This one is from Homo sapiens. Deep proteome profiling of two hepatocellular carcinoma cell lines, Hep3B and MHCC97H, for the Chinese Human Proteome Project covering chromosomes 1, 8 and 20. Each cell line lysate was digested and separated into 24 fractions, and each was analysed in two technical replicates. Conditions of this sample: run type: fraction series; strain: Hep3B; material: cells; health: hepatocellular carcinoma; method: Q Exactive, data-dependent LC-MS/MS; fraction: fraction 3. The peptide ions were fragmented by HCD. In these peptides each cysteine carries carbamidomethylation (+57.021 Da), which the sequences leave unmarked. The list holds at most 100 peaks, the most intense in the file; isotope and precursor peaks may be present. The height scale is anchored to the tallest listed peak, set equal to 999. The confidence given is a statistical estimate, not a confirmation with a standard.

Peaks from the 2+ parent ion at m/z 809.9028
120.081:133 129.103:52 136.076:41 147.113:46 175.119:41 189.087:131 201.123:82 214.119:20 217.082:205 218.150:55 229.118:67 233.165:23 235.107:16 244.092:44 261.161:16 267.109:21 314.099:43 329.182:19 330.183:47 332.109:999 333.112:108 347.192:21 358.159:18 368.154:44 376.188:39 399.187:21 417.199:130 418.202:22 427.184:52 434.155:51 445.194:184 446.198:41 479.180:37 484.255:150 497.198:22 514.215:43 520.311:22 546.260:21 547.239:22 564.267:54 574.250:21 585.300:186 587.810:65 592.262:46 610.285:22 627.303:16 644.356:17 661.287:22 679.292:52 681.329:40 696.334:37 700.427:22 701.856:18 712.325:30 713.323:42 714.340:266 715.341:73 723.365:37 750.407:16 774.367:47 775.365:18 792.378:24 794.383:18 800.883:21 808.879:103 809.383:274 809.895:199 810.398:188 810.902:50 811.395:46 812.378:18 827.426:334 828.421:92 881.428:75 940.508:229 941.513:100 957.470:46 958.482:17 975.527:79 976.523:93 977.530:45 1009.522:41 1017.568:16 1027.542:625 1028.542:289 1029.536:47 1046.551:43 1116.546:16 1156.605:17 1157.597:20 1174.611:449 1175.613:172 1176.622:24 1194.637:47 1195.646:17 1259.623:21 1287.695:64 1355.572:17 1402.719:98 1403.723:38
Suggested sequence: SEDLFSLIETHEAK, 0.99
Molecular formula: C71H111N17O26
Explained intensity: 74%
Backbone bonds with an ion: 12 of 13
Species: Homo sapiens
Order taken from the database: S1-E2
Annotated peaks: y1+ = 147.113, y2+ = 218.150, y3+ = 347.192, y4+ = 484.255, y5+ = 585.300, y6+ = 714.340, y7+ = 827.426, y8+ = 940.508, y9+ = 1027.542, y10+ = 1174.611, y10++ = 587.810, y11+ = 1287.695, y11++ = 644.356, y12+ = 1402.719, b2+ = 217.082, b3+ = 332.109, b4+ = 445.194, b5+ = 592.262, b6+ = 679.292, b7+ = 792.378, y1-H2O+ = 129.103, y2-NH3+ = 201.123, y3-H2O+ = 329.182, y6-H2O+ = 696.334, y9-H2O+ = 1009.522, y10-H2O+ = 1156.605, b3-H2O+ = 314.099, b4-H2O+ = 427.184, b5-H2O+ = 574.250, b6-H2O+ = 661.287, b7-H2O+ = 774.367, a2+ = 189.087, a4+ = 417.199, a5+ = 564.267, int DL = 229.118, int LF-CO = 233.165, int FS = 235.107, int LF = 261.161, int HE = 267.109, int EDL = 358.159, int ETH = 368.154, int DLF = 376.188, int ETHE = 497.198, immonium F = 120.081, b3+ isotope = 333.112, a4+ isotope = 418.202, b4+ isotope = 446.198, y6+ isotope = 715.341, b7-H2O+ isotope = 775.365, y8+ isotope = 941.513, y9+ isotope = 1028.542, y9+ 2nd isotope = 1029.536, y10+ isotope = 1175.613, y10+ 2nd isotope = 1176.622, y12+ isotope = 1403.723